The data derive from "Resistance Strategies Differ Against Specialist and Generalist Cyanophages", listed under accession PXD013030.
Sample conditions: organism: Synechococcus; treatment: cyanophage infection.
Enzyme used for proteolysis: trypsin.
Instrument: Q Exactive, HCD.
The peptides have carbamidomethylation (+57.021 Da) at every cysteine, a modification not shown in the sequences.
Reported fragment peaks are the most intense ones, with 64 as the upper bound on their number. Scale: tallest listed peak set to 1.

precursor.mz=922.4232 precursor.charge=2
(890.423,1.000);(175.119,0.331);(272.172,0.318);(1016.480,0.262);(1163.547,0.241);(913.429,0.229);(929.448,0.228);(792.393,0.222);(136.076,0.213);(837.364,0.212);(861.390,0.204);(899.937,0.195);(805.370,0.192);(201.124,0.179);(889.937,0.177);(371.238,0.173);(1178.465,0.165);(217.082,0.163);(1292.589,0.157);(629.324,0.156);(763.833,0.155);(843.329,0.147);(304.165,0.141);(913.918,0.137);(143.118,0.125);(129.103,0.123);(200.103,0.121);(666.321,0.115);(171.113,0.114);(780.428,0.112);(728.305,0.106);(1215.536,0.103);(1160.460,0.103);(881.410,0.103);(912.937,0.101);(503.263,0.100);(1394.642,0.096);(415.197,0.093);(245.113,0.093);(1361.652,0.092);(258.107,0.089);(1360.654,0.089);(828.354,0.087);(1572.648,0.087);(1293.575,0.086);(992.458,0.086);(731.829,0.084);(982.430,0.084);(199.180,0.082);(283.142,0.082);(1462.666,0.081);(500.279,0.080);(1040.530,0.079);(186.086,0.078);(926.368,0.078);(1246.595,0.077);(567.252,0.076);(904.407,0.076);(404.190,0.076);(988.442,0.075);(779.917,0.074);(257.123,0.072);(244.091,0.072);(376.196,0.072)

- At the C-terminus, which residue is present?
  Arginine (R).

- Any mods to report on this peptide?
  Yes; oxidation on M5.

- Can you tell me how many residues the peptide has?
  15 amino acid residues.

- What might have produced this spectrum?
  GIFSM(+15.99)EFSHYEEVPR
Chance of being right: 99%

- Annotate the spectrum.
  890.42 is p-CH4SO(2+) | 175.12 is y1 | 272.17 is y2 | 1016.48 is y8 | 1163.55 is y9 | 913.43 is p-H2O(2+) | 929.45 is y7 | 792.39 is y6 | 136.08 is Y immonium | 837.36 is y13(2+) | 805.37 is y13-CH4SO(2+) | 371.24 is y3 | 1292.59 is y10 | 629.32 is y5 | 763.83 is y12(2+) | 913.92 is p-NH3(2+) | 143.12 is a2 | 171.11 is b2 | 728.31 is b12-H2O(2+) | 828.35 is b7 | 1572.65 is b13 | 731.83 is y12-CH4SO(2+) | 1462.67 is y12-CH4SO | 500.28 is y4

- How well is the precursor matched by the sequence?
  Against the calculated m/z of 922.4196, the error is +3.9 ppm.

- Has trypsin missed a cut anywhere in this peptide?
  It has none.

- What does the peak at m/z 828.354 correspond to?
  m/z 828.354 is assigned as b7, that is, the first 7 residues (GIFSMEF), charge 1+.

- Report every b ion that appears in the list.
  b2, b7 and b13.